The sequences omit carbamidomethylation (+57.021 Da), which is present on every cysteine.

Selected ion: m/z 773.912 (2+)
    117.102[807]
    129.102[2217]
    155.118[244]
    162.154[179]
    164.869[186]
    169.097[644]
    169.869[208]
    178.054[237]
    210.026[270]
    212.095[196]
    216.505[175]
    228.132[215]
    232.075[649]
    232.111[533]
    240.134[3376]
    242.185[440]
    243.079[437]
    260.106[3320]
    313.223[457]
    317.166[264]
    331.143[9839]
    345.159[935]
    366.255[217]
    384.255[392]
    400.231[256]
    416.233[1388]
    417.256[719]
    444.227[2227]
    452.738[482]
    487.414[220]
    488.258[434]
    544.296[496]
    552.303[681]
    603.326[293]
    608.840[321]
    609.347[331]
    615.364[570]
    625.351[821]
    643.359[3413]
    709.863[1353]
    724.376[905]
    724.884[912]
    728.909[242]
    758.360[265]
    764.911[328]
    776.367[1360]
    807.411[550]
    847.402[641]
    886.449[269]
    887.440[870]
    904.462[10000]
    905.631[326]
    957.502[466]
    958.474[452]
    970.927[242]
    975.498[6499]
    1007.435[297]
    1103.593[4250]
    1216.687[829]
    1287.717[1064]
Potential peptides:
* VCAIKAPGFGENRK (near certain)
Share of listed intensity explained: 83% | Precursor neutral mass: 1545.809 Da | Order taken from the database: G8-F9, G10-E11, N12-K14
Peaks accounted for:
* 904.462 = y8
* 331.143 = b3
* 975.498 = y9
* 1103.593 = y10
* 643.359 = b6
* 260.106 = b2
* 444.227 = b4
* 129.102 = y1-18
* 416.233 = a4
* 1287.717 = y12
* 345.159 = internal-CAI
* 724.884 = y13^2 M+1
* 724.376 = y13^2
* 887.440 = y8-17
* 1216.687 = y11
* 625.351 = b6-18
* 417.256 = y3
* 552.303 = y10^2
* 232.075 = internal-CA
* 169.097 = internal-AP
* 615.364 = a6
* 807.411 = y7
* 232.111 = a2
* 452.738 = y8^2
* 957.502 = y9-18
* 313.223 = internal-AIK
* 958.474 = y9-17
* 242.185 = internal-IK
* 488.258 = y9^2
* 384.255 = internal-AIKA
* 609.347 = y11^2 M+1
* 764.911 = parent-18^2
* 608.840 = y11^2
* 603.326 = y5
* 886.449 = y8-18
* 400.231 = y3-17

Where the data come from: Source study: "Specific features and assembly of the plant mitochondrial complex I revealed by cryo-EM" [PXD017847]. The origin of the sample is Brassica oleracea var. botrytis. Spectra from Q Exactive.